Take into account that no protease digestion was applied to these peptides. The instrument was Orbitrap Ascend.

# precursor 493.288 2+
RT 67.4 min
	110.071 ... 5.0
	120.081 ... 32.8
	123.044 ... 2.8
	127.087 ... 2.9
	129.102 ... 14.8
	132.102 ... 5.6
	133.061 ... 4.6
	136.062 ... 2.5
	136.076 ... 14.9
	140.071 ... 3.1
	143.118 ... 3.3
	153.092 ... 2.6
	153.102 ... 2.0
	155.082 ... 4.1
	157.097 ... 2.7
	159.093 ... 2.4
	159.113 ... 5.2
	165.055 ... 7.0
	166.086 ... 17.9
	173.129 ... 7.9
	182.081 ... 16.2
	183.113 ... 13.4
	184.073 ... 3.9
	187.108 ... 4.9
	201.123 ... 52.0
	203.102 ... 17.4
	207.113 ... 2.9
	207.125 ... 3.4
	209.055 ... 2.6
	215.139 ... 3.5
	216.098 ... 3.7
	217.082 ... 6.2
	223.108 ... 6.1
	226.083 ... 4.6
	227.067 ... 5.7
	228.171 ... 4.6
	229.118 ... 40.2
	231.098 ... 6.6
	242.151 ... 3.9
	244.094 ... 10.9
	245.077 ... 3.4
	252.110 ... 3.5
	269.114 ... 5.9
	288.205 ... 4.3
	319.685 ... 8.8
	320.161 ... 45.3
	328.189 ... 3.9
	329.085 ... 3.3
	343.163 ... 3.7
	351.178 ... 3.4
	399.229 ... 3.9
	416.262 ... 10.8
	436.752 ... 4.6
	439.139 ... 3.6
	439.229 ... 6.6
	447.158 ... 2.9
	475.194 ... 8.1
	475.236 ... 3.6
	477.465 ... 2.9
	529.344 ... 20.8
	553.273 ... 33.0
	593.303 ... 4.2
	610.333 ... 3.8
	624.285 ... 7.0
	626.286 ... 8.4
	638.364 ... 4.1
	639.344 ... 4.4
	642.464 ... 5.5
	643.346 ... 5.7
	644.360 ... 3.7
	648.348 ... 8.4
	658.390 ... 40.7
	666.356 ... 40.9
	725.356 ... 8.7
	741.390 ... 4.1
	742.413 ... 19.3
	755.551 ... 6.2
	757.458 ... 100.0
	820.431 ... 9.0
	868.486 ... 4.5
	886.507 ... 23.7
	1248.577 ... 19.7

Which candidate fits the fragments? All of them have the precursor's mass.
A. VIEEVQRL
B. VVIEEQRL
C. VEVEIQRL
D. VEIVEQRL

VEVEIQRL, choice C.

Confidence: firm, 99%
Annotated peaks: y6 757.46, a2 201.12, y5 658.39, b2 229.12, y7 886.51, y4 529.34, y3 416.26, y1 132.10, y7-H2O 868.49, y2 288.21, b3 328.19